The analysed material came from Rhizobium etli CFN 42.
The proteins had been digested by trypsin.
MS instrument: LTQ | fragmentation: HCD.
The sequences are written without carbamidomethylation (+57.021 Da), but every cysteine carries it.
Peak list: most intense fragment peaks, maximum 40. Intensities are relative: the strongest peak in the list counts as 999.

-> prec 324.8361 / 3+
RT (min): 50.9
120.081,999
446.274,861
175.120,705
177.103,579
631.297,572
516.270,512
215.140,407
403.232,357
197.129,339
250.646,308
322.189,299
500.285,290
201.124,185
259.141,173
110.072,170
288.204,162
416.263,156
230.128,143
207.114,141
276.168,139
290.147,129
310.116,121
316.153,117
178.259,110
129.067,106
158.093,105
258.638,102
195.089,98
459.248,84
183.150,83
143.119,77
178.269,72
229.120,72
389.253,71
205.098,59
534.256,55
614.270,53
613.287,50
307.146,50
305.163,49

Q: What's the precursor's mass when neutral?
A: (m/z − 1.00728) × 3 = 971.486 Da.

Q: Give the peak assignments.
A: immonium H = 110.072, immonium F = 120.081, y1-NH3 = 158.093, y1 = 175.120, internal GH = 195.089, a2 = 201.124, b2 = 229.120, y3²⁺ = 230.128, y4²⁺ = 258.638, y2-NH3 = 305.163, y5-H2O²⁺ = 307.146, internal DGH = 310.116, y5²⁺ = 316.153, y2 = 322.189, y3 = 459.248, y4 = 516.270, y5-H2O = 613.287, y5-NH3 = 614.270, y5 = 631.297

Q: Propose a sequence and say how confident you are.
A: VEIDGHFR [very high, 99%]

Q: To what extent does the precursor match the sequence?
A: Calculated m/z: 324.8348; error: +4.1 ppm.

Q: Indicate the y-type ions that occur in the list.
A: y1, y2, y3, y4 and y5.